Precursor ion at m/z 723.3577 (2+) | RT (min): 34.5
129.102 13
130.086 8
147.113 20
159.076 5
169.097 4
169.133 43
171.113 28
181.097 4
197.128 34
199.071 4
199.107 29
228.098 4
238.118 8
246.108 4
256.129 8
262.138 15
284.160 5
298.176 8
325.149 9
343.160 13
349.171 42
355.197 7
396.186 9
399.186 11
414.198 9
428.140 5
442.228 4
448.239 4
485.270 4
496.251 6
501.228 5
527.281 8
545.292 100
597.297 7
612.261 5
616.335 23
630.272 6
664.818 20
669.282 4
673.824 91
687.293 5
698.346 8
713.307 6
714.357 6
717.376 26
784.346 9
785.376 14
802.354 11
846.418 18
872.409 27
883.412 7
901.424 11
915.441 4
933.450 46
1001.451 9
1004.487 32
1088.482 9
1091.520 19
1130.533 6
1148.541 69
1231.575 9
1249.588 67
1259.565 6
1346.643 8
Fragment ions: 147.113 y1 | 262.138 y2 | 349.171 y3 | 448.239 y4 | 545.292 y5 | 616.335 y6 | 717.376 y7 | 846.418 y8 | 933.450 y9 | 1004.487 y10 | 1091.520 y11 | 1148.541 y12 | 1249.588 y13 | 1346.643 y14 | 673.824 y14^2 | 197.128 b2 | 298.176 b3 | 355.197 b4 | 442.228 b5 | 901.424 b10 | 129.102 y1-H2O | 130.086 y1-NH3 | 527.281 y5-H2O | 915.441 y9-H2O | 1130.533 y12-H2O | 1231.575 y13-H2O | 664.818 y14-H2O^2 | 883.412 b10-H2O | 169.133 a2 | 714.357 precursor-H2O^2 | 159.076 int TG | 169.097 int AP | 171.113 int PT-CO | 181.097 int PT-H2O | 199.107 int PT | 228.098 int TGS-H2O | 238.118 int PTG-H2O | 246.108 int TGS | 256.129 int PTG | 284.160 int PVS | 343.160 int PTGS | 399.186 int ETAP | 414.198 int PTGSA | 501.228 int PTGSAS
Top candidate: VPTGSASETAPVSDK
How sure: near certain, 99%
PTMs: none
Molecular formula: C60H100N16O25
Error: -2.6 ppm
Share of listed intensity explained: 85%
Bonds covered: 14 of 14
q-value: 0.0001
Stretches of unproven order: none

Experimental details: The sample originates from Marchantia polymorpha. Proteins were cut into peptides with trypsin. Acquisition details: instrument Orbitrap Exploris 480, fragmentation HCD.